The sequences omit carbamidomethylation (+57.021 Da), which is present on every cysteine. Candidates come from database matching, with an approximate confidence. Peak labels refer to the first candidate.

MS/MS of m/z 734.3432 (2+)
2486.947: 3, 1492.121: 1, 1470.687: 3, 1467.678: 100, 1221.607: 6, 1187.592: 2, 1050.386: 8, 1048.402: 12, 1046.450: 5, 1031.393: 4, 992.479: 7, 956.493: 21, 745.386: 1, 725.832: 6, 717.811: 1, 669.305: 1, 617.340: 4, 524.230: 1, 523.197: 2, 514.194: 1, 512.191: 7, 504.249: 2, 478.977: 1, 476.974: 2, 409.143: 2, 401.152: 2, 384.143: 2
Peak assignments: [(504.25, "y(5)"), (617.34, "y(6) +L"), (745.39, "y(7) +Q"), (956.49, "y(9) +PN"), (1221.61, "y(11) +HQ"), (512.19, "b(4)"), (725.83, "precursor-NH3²⁺"), (1467.68, "precursor")]
Possible sequences:
  MDHQPNQLSGGQR - 0.90
Modified residues: none; Formula: C58H94N22O21S; Error: +2.3 ppm; Explained intensity: 70%; Bonds covered: 5 of 12; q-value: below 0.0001; Neutral mass: 1466.672 Da; Stretches of unproven order: M1-D2, H3-Q4, P5-N6, S9-R13

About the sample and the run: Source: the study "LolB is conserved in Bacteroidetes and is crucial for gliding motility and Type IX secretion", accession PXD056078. Sample from Flavobacterium johnsoniae. Outer membrane fractions of Flavobacterium johnsoniae wild type and lolA1 or lolB1 deletion strains grown in rich CYE medium were compared by label-free proteomics. The aim was to see which outer membrane proteins and lipoproteins, especially gliding and Type IX secretion components, depend on LolA1 and LolB1. The peptides come from proteins digested with trypsin. Instrument used: timsTOF Pro.